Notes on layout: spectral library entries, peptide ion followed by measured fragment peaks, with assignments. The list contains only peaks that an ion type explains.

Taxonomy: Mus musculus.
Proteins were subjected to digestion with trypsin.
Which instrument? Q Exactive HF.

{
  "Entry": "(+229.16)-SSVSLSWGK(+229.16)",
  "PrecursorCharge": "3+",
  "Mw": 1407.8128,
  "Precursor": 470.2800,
  "masses": [159.092,230.170,246.124,274.119,301.679,317.203,345.198,376.240,376.276,404.234,433.298,475.308,485.292,503.303,562.342,572.325,590.335,619.377,675.425,703.421,706.410,772.439,790.452],
  "heights": [0.86,0.63,0.10,0.03,0.17,0.11,0.03,0.05,0.35,0.29,1.00,0.18,0.03,0.36,0.13,0.35,0.65,0.23,0.08,0.12,0.10,0.10,0.05],
  "ion": ["W immonium","tag ion","internal SW-CO","internal SW","y3-NH3^2","b1","y4-NH3^2","a2","y1","b2","y2","a3","b3-H2O","b3","a4","b4-H2O","b4","y3","a5","b5","y4","b6-H2O","b6"]
}
Estimated probability: 99%

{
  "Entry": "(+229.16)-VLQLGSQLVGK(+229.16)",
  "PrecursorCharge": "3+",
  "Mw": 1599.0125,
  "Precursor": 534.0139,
  "masses": [101.072,145.061,171.113,198.088,216.098,230.171,242.150,255.109,273.120,301.244,329.239,376.276,414.329,433.298,442.323,532.367,542.388,570.383,645.451,655.470,683.467,723.463,740.488,756.484,799.525,809.511,827.520,927.583,937.571,955.581],
  "heights": [0.17,0.05,0.04,0.04,0.09,0.53,0.03,0.05,0.03,0.12,0.26,0.24,0.03,1.00,0.38,0.63,0.09,0.96,0.14,0.04,0.24,0.03,0.24,0.03,0.06,0.11,0.13,0.05,0.06,0.12],
  "ion": ["Q immonium","internal GS","internal LG","internal SQ-H2O","internal SQ","tag ion","internal LQ","internal GSQ-H2O","internal GSQ","a1","b1","y1","a2","y2","b2","y3","a3","b3","y4","a4","b4","b5-NH3","b5","y5-NH3","a6","b6-H2O","b6","a7","b7-H2O","b7"]
}
Estimated probability: 99%